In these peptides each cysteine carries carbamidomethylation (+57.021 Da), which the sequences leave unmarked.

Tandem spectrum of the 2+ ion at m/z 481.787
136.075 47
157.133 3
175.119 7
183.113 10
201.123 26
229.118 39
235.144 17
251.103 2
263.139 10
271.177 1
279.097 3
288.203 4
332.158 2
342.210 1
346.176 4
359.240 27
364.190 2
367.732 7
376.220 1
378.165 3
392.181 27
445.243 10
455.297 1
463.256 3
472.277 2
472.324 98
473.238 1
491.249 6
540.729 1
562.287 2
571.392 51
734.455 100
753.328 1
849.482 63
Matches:
1) LDYVLALR: 99%
Mods: none; Theoretical neutral mass: 961.5597 Da; Bonds covered: 7 of 7; Precursor neutral mass: 961.559 Da
Fragment matches:
136.075 47 immonium Y
157.133 3 ?
175.119 7 y1
183.113 10 ?
201.123 26 a2
229.118 39 b2
235.144 17 YV-28 internal
251.103 2 DY-28 internal
263.139 10 YV internal
271.177 1 y2-17
279.097 3 DY internal
288.203 4 y2
332.158 2 ?
342.210 1 y3-17
346.176 4 ?
359.240 27 y3
364.190 2 a3
367.732 7 y6^2+
376.220 1 YVL internal
378.165 3 DYV internal
392.181 27 b3
445.243 10 ?
455.297 1 y4-17
463.256 3 a4
472.277 2 ?
472.324 98 y4
473.238 1 b4-18
491.249 6 b4
540.729 1 ?
562.287 2 ?
571.392 51 y5
734.455 100 y6
753.328 1 ?
849.482 63 y7

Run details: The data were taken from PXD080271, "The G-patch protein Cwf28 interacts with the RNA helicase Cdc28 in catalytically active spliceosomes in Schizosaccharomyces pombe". Species of origin: Schizosaccharomyces pombe. Recorded for this sample: strain: h- cwf28-TAP::KanMX4; genotype: Cwf28 C-terminally TAP-tagged; material: tandem affinity purification eluate from cells; treatment: bait: Cwf28-TAP; medium: YE + 5S, 32 °C; extract: tandem affinity purification, tryptic digest. The digestion used trypsin. Run on LTQ Orbitrap Elite, fragmented with HCD.